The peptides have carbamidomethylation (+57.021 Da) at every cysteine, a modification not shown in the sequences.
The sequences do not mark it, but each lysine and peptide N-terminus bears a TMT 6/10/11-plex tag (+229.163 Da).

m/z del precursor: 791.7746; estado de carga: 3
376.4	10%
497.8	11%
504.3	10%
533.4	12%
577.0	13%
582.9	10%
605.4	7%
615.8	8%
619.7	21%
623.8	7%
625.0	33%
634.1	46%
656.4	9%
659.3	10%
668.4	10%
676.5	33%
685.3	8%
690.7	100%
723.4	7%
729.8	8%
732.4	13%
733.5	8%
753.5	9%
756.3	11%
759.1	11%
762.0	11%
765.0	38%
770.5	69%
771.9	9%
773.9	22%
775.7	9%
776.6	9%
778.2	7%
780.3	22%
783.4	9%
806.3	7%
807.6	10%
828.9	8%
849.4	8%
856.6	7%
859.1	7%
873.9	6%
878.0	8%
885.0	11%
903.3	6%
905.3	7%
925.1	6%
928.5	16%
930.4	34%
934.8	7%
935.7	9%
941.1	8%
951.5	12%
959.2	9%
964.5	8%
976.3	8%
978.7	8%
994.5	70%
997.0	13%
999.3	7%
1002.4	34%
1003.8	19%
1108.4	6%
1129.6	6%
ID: YLILPVHSNIPM[Oxidation]MDQK
P(correct): 0.50
Other contenders: YLILPVHSNIPMM[Oxidation]DQK (prob. 0.45)
The doubt is over which residue is modified.
Organism: Homo sapiens; Precursor neutral mass: 2372.302 Da
Marked peaks (first sequence): 376.4 -> y1+ | 504.3 -> y2+ | 994.5 -> y6+ | 497.8 -> y6++ | 723.4 -> y10++ | 934.8 -> y14++ | 928.5 -> b6+ | 533.4 -> b7++ | 577.0 -> b8++ | 634.1 -> b9++ | 690.7 -> b10++ | 935.7 -> b14++ | 625.0 -> b9-H2O++ | 732.4 -> b4+ or y4-H2O+

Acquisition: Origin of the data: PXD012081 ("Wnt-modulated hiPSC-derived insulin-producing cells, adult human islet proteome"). Taxonomy: Homo sapiens. Conditions of this sample: run type: fraction series; material: hiPSC-derived pancreatic endocrine cells and adult pancreatic islets (mixed in TMT pool); extract: basic pH reversed-phase peptide fraction. The proteins had been digested by trypsin. These are CID spectra acquired on Orbitrap Fusion. Fragment tolerance: 0.5 m/z.